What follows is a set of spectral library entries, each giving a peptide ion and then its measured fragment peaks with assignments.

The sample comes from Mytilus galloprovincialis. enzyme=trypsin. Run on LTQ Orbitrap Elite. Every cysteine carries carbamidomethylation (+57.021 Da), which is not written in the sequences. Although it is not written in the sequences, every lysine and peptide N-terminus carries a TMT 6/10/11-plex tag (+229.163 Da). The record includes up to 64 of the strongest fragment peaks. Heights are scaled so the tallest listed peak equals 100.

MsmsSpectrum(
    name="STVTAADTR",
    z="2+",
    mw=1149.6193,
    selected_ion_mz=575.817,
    mz_array=np.array([111.820, 120.081, 145.383, 158.092, 165.102, 173.150, 175.119, 175.157, 188.160, 230.170, 232.140, 241.131, 251.248, 253.241, 255.248, 257.255, 259.140, 261.268, 276.167, 289.207, 317.202, 346.263, 356.158, 356.956, 357.919, 363.204, 374.147, 390.256, 400.238, 416.697, 418.251, 476.404, 489.323, 517.318, 586.974, 590.368, 600.356, 609.793, 613.807, 618.366, 634.316, 638.319, 689.403, 698.693, 733.381, 749.719, 751.029, 760.437, 777.689, 793.881, 834.428, 873.370, 875.468, 890.743, 904.496, 921.465, 976.502, 978.488, 992.498, 993.500, 995.509, 997.502, 1070.583, 1163.052]),
    intensity_array=np.array([3, 10, 2, 6, 3, 3, 19, 4, 5, 33, 8, 3, 50, 44, 5, 51, 9, 62, 100, 4, 5, 2, 4, 2, 2, 2, 2, 2, 4, 2, 14, 2, 5, 11, 3, 3, 5, 2, 3, 16, 3, 3, 17, 3, 3, 3, 3, 8, 3, 3, 8, 4, 50, 3, 4, 7, 4, 6, 14, 33, 20, 5, 4, 3]),
    assignment=["", "", "", "y(1)-NH3", "", "", "y(1)", "", "", "whole tag", "", "", "", "", "", "", "y(2)-NH3", "", "y(2)", "a(1)", "b(1)", "", "", "", "", "", "", "a(2)", "b(2)-H2O", "", "b(2)", "", "a(3)", "b(3)", "", "a(4)", "b(4)-H2O", "", "", "b(4)", "y(6)", "", "b(5)", "", "y(7)", "", "", "b(6)", "", "", "y(8)", "", "b(7)", "", "", "", "", "", "", "", "", "", "", ""]
)
Posterior probability: 99%

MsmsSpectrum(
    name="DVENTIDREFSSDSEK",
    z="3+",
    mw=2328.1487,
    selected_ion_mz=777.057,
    mz_array=np.array([120.081, 170.093, 173.150, 188.159, 230.170, 251.247, 253.241, 253.254, 257.255, 261.268, 345.196, 353.527, 356.129, 375.912, 376.277, 392.998, 444.266, 491.217, 531.176, 547.312, 557.914, 566.357, 573.309, 592.351, 614.204, 623.670, 687.351, 707.375, 759.349, 771.250, 788.399, 794.412, 881.442, 886.328, 901.482, 923.345, 1016.510, 1028.509, 1059.928, 1067.134, 1074.347, 1087.527, 1119.745, 1142.502, 1152.796, 1155.568, 1157.542, 1165.509, 1165.904, 1223.610, 1247.825, 1284.624, 1287.384, 1372.691, 1466.719, 1495.492, 1521.609, 1581.695, 1582.680, 1607.112, 1885.100, 1922.430, 1942.272, 1951.611]),
    intensity_array=np.array([4, 9, 5, 5, 35, 100, 76, 10, 57, 71, 18, 5, 6, 4, 8, 6, 8, 4, 4, 6, 4, 6, 20, 17, 4, 4, 20, 4, 6, 5, 15, 14, 12, 5, 6, 6, 12, 14, 6, 6, 6, 7, 6, 6, 6, 6, 12, 8, 6, 5, 6, 6, 5, 7, 7, 7, 7, 8, 17, 7, 9, 8, 8, 11]),
    assignment=["imm F", "", "", "", "whole tag", "", "", "", "", "", "b(1)", "", "", "", "y(1)", "", "b(2)", "", "", "", "", "", "b(3)", "y(3)", "", "", "b(4)", "y(4)", "", "", "b(5)", "y(5)", "y(6)", "", "b(6)", "", "b(7)", "y(7)", "", "", "", "", "", "", "", "", "y(8)", "", "", "", "", "b(9)-NH3", "", "", "", "", "", "", "", "", "", "", "", ""]
)
Posterior probability: 99%

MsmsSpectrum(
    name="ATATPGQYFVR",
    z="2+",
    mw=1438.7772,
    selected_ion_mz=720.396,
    mz_array=np.array([101.071, 110.071, 120.081, 136.076, 172.108, 175.119, 188.160, 219.150, 230.170, 251.248, 257.161, 257.255, 261.269, 273.212, 283.140, 301.207, 311.140, 358.229, 374.262, 376.277, 402.256, 404.230, 418.209, 421.257, 446.203, 473.293, 473.325, 530.313, 546.345, 574.339, 593.273, 728.412, 807.418, 812.443, 828.474, 849.432, 856.471, 866.453, 924.484, 939.898, 966.630, 967.499, 1019.537, 1033.783, 1038.535, 1095.549, 1117.506, 1139.587, 1161.052, 1166.596, 1210.621, 1238.618, 1239.638, 1241.638, 1264.637, 1265.632, 1268.642, 1274.007, 1275.394, 1281.659, 1282.657, 1284.669, 1364.315, 1380.693]),
    intensity_array=np.array([3, 6, 12, 19, 6, 25, 5, 5, 56, 67, 4, 64, 100, 14, 18, 12, 3, 5, 4, 6, 13, 4, 5, 3, 6, 15, 3, 4, 3, 38, 3, 12, 3, 3, 5, 14, 28, 34, 3, 5, 4, 10, 5, 3, 17, 5, 4, 25, 3, 7, 23, 12, 16, 11, 5, 15, 4, 4, 3, 31, 85, 36, 4, 4]),
    assignment=["imm Q", "", "imm F", "imm Y", "", "y(1)", "", "", "whole tag", "", "y(2)-NH3", "", "", "a(1)", "int PGQ", "b(1)", "", "", "a(2)", "", "b(2)", "y(3)-NH3", "", "y(3)", "int PGQY", "b(3)", "", "", "a(4)", "b(4)", "int PGQYF", "b(6)", "", "", "a(7)", "y(7)-NH3", "b(7)", "y(7)", "", "", "", "y(8)", "b(8)", "", "y(9)", "", "", "y(10)", "", "b(9)", "", "", "", "", "", "", "", "", "", "", "", "", "", ""]
)
Posterior probability: 99%

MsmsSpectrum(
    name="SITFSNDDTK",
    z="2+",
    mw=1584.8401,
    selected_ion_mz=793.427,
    mz_array=np.array([110.071, 120.081, 132.142, 173.149, 175.119, 176.160, 186.153, 188.159, 221.128, 229.167, 230.170, 251.247, 253.242, 253.254, 255.249, 255.261, 257.255, 257.267, 261.269, 272.172, 289.207, 317.202, 330.269, 349.305, 376.276, 402.291, 430.286, 477.323, 503.337, 513.324, 531.334, 592.350, 650.404, 660.388, 678.402, 707.375, 765.432, 821.419, 840.361, 851.483, 879.482, 880.468, 891.432, 908.452, 968.423, 994.505, 1055.520, 1109.529, 1156.566, 1211.561, 1228.583, 1269.638, 1339.673, 1356.679, 1384.686, 1410.711, 1411.693, 1413.717, 1414.697, 1427.721, 1428.716, 1430.725, 1432.741, 1585.837]),
    intensity_array=np.array([6, 2, 2, 4, 3, 2, 2, 5, 2, 2, 51, 100, 71, 6, 4, 60, 56, 4, 75, 6, 10, 30, 3, 2, 11, 12, 19, 25, 2, 4, 17, 10, 3, 2, 9, 5, 6, 4, 2, 1, 2, 2, 2, 11, 2, 9, 10, 18, 10, 3, 3, 4, 2, 9, 2, 4, 7, 5, 3, 8, 19, 22, 7, 6]),
    assignment=["", "imm F", "", "", "", "", "", "", "", "", "whole tag", "", "", "", "", "", "", "", "", "", "a(1)", "b(1)", "", "", "y(1)", "a(2)", "b(2)", "y(2)", "a(3)", "b(3)-H2O", "b(3)", "y(3)", "a(4)", "b(4)-H2O", "b(4)", "y(4)", "b(5)", "y(5)", "", "a(6)", "b(6)", "", "y(6)-NH3", "y(6)", "", "b(7)", "y(7)", "b(8)", "y(8)", "", "", "", "", "", "", "", "", "", "", "", "", "", "", "precursor"]
)
Posterior probability: 99%

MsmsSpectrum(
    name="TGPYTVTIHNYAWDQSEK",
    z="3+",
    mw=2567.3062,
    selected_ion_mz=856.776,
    mz_array=np.array([109.139, 110.071, 115.550, 118.982, 137.325, 138.170, 181.676, 201.578, 224.889, 230.170, 251.248, 252.110, 253.242, 257.255, 261.269, 277.271, 365.196, 376.277, 388.241, 398.148, 415.173, 475.959, 493.681, 505.320, 524.084, 537.828, 562.324, 581.635, 592.354, 594.713, 616.937, 624.012, 648.359, 662.794, 706.678, 707.209, 720.410, 731.393, 749.402, 789.741, 835.435, 840.898, 848.480, 915.472, 931.510, 934.648, 949.518, 1021.511, 1037.351, 1045.602, 1062.601, 1092.552, 1125.933, 1249.202, 1255.613, 1279.637, 1330.275, 1369.655, 1433.431, 1470.473, 1497.280, 1700.558, 1865.147, 1928.179]),
    intensity_array=np.array([9, 71, 9, 8, 8, 7, 7, 8, 8, 44, 63, 15, 56, 49, 64, 8, 8, 27, 9, 9, 10, 8, 9, 14, 9, 7, 9, 9, 25, 8, 8, 9, 13, 10, 10, 9, 30, 18, 41, 9, 29, 10, 42, 10, 44, 10, 100, 25, 17, 19, 36, 32, 12, 13, 12, 13, 14, 21, 12, 12, 12, 13, 15, 16]),
    assignment=["", "imm H", "", "", "", "", "", "", "", "whole tag", "", "int HN", "", "", "", "", "int IHN", "y(1)", "b(2)", "", "int HNY", "", "", "y(2)", "", "", "", "", "y(3)", "", "", "", "b(4)", "", "", "", "y(4)", "b(5)-H2O", "b(5)", "", "y(5)", "", "b(6)", "", "b(7)-H2O", "", "b(7)", "y(6)", "", "", "b(8)", "y(7)", "", "", "y(8)", "", "", "y(9)", "", "", "", "", "", ""]
)
Posterior probability: 99%

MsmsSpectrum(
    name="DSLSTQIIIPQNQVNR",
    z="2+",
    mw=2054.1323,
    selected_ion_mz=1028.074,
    mz_array=np.array([175.119, 188.160, 226.119, 230.170, 243.109, 251.248, 257.255, 261.268, 272.134, 273.212, 340.161, 345.197, 404.234, 430.228, 432.229, 468.220, 517.319, 545.314, 567.287, 604.350, 613.306, 630.338, 632.344, 664.304, 689.367, 705.397, 715.381, 733.394, 750.417, 795.409, 813.423, 821.388, 833.456, 838.415, 843.439, 855.443, 861.451, 946.537, 951.493, 956.521, 968.526, 974.535, 1081.611, 1086.623, 1087.619, 1194.694, 1200.704, 1305.729, 1322.755, 1423.806, 1510.830, 1623.912, 1693.907, 1710.950, 1825.963, 1878.946, 1880.968, 1895.999, 1898.013, 1900.018, 1900.994, 1951.094, 1955.658, 1956.277]),
    intensity_array=np.array([14, 4, 8, 18, 6, 44, 41, 43, 7, 7, 7, 22, 12, 5, 29, 14, 22, 22, 10, 7, 7, 6, 25, 4, 5, 6, 8, 24, 7, 5, 4, 8, 20, 26, 9, 99, 81, 13, 5, 5, 38, 75, 52, 6, 69, 36, 18, 12, 29, 31, 55, 14, 7, 54, 17, 5, 11, 15, 100, 15, 11, 5, 4, 4]),
    assignment=["y(1)", "", "int PQ", "whole tag", "int QN", "", "", "", "y(2)-NH3", "", "int PQN", "b(1)", "a(2)", "int LSTQ", "b(2)", "int PQNQ", "a(3)", "b(3)", "int PQNQV", "a(4)", "y(5)-NH3", "", "b(4)", "", "", "a(5)", "b(5)-H2O", "b(5)", "", "", "", "", "a(6)", "y(7)-NH3", "b(6)-H2O", "y(7)", "b(6)", "a(7)", "y(8)-NH3", "b(7)-H2O", "y(8)", "b(7)", "y(9)", "", "b(8)", "y(10)", "b(9)", "y(11)-NH3", "y(11)", "y(12)", "y(13)", "y(14)", "", "y(15)", "", "", "", "", "", "", "", "", "", ""]
)
Posterior probability: 99%